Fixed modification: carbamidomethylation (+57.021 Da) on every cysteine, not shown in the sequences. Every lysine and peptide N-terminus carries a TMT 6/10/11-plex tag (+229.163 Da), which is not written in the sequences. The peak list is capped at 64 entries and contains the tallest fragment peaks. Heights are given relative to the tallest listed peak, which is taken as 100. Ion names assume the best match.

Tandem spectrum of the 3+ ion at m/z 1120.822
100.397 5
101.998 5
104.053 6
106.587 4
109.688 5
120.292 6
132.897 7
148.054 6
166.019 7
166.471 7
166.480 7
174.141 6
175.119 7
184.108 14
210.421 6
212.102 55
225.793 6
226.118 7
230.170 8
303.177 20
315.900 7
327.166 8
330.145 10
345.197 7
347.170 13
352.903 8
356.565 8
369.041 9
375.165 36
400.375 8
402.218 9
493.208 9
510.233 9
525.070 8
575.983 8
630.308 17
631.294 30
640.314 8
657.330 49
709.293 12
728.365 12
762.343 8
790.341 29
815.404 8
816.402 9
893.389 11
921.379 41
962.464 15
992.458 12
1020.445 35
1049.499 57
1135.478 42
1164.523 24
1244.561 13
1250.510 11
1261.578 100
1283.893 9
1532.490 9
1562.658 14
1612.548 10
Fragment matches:
y11: 1261.578
y9: 1049.499
internal PN: 212.102
y5: 657.330
b8: 1135.478
b6: 921.379
internal PNY: 375.165
b7: 1020.445
y11 2+: 631.294
b5: 790.341
y10: 1164.523
y2: 303.177
b4: 630.308
y8: 962.464
b13: 1562.658
internal PN-CO: 184.108
y11-NH3: 1244.561
y6: 728.365
a7: 992.458
a6: 893.389
b2: 402.218
y7: 815.404
cleaved tag: 230.170
a5: 762.343
b1: 345.197
internal PQ: 226.118
y1: 175.119
imm. M: 104.053
Candidates, best first: {"DGPMCMVDNQGGAPNYYPN(deam)SFSAPQEQR": "99%"}
Backbone bonds with an ion: 17 of 27
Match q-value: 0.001
Protein: Catalase (CAT, A0ABI7Z787)
Residues: 439-466
Species: Felis catus
Residues the ladder does not order: P3-M4, N9-A13, P14-Y17, P24-E26

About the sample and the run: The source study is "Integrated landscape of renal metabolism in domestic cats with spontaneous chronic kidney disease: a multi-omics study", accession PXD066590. The sample is from Felis catus. Conditions of this sample: material: kidney cortex. The protein sample was treated with trypsin for digestion. The instrument used was Orbitrap Fusion Lumos.